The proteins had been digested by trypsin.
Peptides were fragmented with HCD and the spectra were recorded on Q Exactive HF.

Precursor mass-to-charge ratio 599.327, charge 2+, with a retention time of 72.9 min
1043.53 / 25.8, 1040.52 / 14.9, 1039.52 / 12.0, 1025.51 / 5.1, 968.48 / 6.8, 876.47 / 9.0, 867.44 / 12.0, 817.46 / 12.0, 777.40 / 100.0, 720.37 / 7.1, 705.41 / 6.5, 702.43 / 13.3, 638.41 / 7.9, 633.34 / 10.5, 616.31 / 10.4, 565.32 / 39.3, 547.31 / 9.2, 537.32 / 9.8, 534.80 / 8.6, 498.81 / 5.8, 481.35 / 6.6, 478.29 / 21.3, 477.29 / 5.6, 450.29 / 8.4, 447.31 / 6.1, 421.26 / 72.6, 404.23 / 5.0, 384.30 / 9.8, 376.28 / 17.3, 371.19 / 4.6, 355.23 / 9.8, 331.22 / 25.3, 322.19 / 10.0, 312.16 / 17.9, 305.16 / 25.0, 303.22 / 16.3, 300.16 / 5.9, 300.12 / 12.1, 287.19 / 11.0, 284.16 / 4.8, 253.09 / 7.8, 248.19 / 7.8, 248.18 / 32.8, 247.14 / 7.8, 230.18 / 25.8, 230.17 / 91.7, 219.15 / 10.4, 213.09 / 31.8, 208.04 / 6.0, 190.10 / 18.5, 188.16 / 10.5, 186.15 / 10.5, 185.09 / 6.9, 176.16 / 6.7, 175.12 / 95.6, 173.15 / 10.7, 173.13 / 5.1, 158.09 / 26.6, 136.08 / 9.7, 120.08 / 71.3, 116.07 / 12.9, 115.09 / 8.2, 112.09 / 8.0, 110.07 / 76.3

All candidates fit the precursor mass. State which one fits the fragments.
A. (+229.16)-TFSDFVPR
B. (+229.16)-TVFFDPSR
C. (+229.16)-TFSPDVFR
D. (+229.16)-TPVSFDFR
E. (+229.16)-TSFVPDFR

The peptide is (+229.16)-TFSPDVFR (C). For the b and y ions, the match counts are 7 for A, 3 for B, 11 for C, 5 for D and 7 for E.

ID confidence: almost certain, 99%
Peak labels: y_1 175.12; y_2 322.19; y_3 421.26; y_5 633.34; y_6 720.37; y_7 867.44; b_1 331.22; b_2 478.29; b_3 565.32; b_5 777.40; b_6 876.47; y_1-NH3 158.09; y_2-NH3 305.16; y_3-NH3 404.23; y_5-NH3 616.31; b_3-H2O 547.31; a_1 303.22; a_2 450.29; a_3 537.32; internal SP 185.09; internal PD 213.09; internal VF-CO 219.15; internal VF 247.14; internal SPD 300.12; internal PDV 312.16; immonium R-NH3 112.09; immonium F 120.08; tag ion 230.17